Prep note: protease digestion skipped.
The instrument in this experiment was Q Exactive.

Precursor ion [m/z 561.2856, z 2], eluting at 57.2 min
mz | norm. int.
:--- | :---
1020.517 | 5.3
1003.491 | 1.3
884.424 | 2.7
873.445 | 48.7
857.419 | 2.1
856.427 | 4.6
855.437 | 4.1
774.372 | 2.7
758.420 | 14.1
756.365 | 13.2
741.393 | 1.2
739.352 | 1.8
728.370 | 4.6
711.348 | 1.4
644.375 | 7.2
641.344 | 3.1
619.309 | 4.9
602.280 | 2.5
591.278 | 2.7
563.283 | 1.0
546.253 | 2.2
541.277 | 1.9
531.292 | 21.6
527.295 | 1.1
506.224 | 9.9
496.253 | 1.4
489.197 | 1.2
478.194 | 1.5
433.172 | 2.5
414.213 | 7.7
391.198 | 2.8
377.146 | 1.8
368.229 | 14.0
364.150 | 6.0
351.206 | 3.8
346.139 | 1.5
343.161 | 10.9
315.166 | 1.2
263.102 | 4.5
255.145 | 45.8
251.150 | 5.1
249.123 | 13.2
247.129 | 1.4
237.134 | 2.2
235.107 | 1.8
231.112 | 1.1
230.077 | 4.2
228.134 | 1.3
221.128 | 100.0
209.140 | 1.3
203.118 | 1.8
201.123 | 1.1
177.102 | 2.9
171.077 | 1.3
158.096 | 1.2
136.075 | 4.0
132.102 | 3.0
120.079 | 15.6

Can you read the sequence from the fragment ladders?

The uncharged mass of the precursor at m/z 561.2856 (2+) is 1120.557 Da.

y series, C-terminal end first, starting from the mass of water plus a proton (19.018):
y2 255.145: +236.127 = a gap that fits H + V (order open)
y3 368.229: +113.084 = L/I
y4 531.292: +163.063 = Y
y5 644.375: +113.083 = L/I
y6 758.420: +114.045 = N
y7 873.445: +115.025 = D
y8 1020.517: +147.072 = F
Intact peptide (MH+) less the final y ion: 101.05 = T

b series read N-terminus first; origin at a proton (1.007):
b2 249.123: +248.116 = a gap that fits F + T (order open)
b3 364.150: +115.027 = D
b4 478.194: +114.044 = N
b5 591.278: +113.084 = L/I

From these steps alone: TFDNLYL[gap 236.127]. Leu and Ile weigh the same, so both are written L.

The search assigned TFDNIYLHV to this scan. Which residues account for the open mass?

HV weighs 236.127, for the gap of 236.127.
Its calculated mass is 1120.555 Da, and the precursor gives 1120.557.

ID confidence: near certain
Fragment annotation: a2 221.128 | y7 873.445 | y2 255.145 | y4 531.292 | Imm-F 120.079 | y6 758.420 | y3 368.229 | b2 249.123 | internal DNI 343.161 | internal DNIY 506.224 | internal YLH 414.213 | y5 644.375 | b3 364.150 | y8 1020.517 | internal LH 251.150 | y7-NH3 856.427 | internal FD 263.102 | internal DN 230.077 | y7-H2O 855.437 | Imm-Y 136.075 | internal NIY 391.198 | b5 591.278 | y2-H2O 237.134 | internal FDN 377.146 | internal FD-CO 235.107 | b3-H2O 346.139 | b4 478.194 | internal NI 228.134 | y8-NH3 1003.491 | y6-NH3 741.393 | internal IYLH 527.295 | b2-H2O 231.112 | a5 563.283